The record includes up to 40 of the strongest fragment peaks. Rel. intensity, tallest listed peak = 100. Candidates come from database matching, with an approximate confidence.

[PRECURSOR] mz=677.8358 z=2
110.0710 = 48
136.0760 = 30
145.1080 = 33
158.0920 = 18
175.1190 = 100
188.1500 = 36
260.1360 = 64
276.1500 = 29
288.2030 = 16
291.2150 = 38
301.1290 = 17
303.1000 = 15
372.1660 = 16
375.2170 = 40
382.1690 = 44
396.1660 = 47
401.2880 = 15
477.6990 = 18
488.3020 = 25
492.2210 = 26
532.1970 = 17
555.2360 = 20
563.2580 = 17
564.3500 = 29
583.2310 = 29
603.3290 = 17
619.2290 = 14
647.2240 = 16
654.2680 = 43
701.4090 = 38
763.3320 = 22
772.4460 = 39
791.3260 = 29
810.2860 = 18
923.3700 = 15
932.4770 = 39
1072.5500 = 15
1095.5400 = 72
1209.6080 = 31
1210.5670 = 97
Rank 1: [iTRAQ4plex]-DYC[Carbamidomethyl]AHYLIR, 0.99
PTMs: an iTRAQ 4-plex tag on the N-terminus and carbamidomethylation on C3
Calculated monoisotopic mass: 1353.6621 Da
Intensity explained: 62%
Cleavages seen: 8 of 8
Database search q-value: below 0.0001
Organism: Mus musculus
Peak assignments:
110.0710: immonium H
136.0760: immonium Y
145.1080: intact tag
158.0920: y1-NH3
175.1190: y1
260.1360: b1
288.2030: y2
301.1290: HY internal
372.1660: AHY internal
396.1660: b5 2+
401.2880: y3
477.6990: b6 2+
532.1970: YC[Carbamidomethyl]AH internal
555.2360: a3
564.3500: y4
583.2310: b3
654.2680: b4
701.4090: y5
763.3320: a5
772.4460: y6
791.3260: b5
932.4770: y7
1095.5400: y8

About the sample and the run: The sample derives from Mus musculus. Experimental condition: material: sperm; itraq mix: Cmtm4 knockout and wild type. Peptides were generated by digestion with trypsin. Instrument = Q Exactive.